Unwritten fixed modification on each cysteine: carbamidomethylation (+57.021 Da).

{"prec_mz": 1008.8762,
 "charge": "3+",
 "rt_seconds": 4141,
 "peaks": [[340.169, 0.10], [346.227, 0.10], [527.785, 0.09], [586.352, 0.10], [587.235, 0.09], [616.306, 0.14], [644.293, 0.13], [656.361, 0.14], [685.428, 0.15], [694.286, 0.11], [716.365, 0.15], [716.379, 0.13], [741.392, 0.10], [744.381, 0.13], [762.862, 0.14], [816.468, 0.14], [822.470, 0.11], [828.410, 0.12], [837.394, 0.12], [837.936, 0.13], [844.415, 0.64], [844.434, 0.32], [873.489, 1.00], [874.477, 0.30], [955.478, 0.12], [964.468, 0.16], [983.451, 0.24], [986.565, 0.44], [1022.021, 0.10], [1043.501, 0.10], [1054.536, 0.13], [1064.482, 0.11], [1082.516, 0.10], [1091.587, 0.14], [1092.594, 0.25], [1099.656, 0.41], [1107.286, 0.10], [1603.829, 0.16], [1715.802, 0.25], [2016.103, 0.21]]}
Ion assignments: 586.352: y_5+; 685.428: y_6+; 816.468: y_7+; 873.489: y_8+; 986.565: y_9+; 1099.656: y_10+; 716.379: b_8+; 844.434: b_9+
Hits:
#1 LAGGGNFVQPLMADNNGGLVLLGMVIQPTK (90%)
Share of listed intensity explained: 35% | Cleavages seen: 8 of 29 | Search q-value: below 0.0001 | Protein's organism: Chryseobacterium nematophagum | Measured neutral mass: 3023.607 Da | Stretches of unproven order: L1-V8, P10-V20, I26-K30

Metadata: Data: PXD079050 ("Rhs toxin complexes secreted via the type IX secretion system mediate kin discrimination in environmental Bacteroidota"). The sample analysed here came from Chryseobacterium nematophagum. Experimental condition: material: culture supernatant (secreted proteins); time: overnight culture; extract: TCA precipitation. Digestion was done with trypsin. Tandem mass spectra were obtained on timsTOF HT.